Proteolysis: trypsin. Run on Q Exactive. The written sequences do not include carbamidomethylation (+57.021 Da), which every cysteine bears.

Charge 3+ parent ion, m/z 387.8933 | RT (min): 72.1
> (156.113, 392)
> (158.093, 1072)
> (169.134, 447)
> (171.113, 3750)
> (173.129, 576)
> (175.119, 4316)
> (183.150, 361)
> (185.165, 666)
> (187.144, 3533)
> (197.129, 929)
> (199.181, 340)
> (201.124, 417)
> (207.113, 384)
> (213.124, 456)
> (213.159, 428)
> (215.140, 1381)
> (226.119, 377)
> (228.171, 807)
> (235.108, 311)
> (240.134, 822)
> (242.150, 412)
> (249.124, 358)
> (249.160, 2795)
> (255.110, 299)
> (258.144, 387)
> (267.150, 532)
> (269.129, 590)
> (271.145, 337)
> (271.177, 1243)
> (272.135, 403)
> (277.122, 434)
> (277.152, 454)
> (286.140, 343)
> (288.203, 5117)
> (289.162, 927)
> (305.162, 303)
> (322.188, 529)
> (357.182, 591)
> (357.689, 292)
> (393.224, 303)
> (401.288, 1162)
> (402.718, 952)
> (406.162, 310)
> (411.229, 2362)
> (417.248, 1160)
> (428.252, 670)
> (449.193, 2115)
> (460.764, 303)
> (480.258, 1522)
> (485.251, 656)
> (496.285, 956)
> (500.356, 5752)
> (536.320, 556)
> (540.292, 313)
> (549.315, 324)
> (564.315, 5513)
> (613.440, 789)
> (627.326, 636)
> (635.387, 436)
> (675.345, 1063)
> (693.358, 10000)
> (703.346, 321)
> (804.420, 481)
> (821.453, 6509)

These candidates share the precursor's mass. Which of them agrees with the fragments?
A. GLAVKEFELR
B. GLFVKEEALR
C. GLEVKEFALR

The answer is A. Matched b and y ion counts: 11 for A, 5 for B and 4 for C.

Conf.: confident
Peak assignments: 158.093 y1-17 | 171.113 b2 | 175.119 y1 | 228.171 int(VK) | 240.134 int(KE-18) | 242.150 b3 | 258.144 int(KE) | 271.177 y2-17 | 288.203 y2 | 402.718 y6-17^2+ | 406.162 int(EFE) | 411.229 y6^2+ | 417.248 y3 | 428.252 int(AVKE) | 460.764 y7^2+ | 496.285 y8^2+ | 564.315 y4 | 675.345 y5-18 | 693.358 y5 | 804.420 y6-17 | 821.453 y6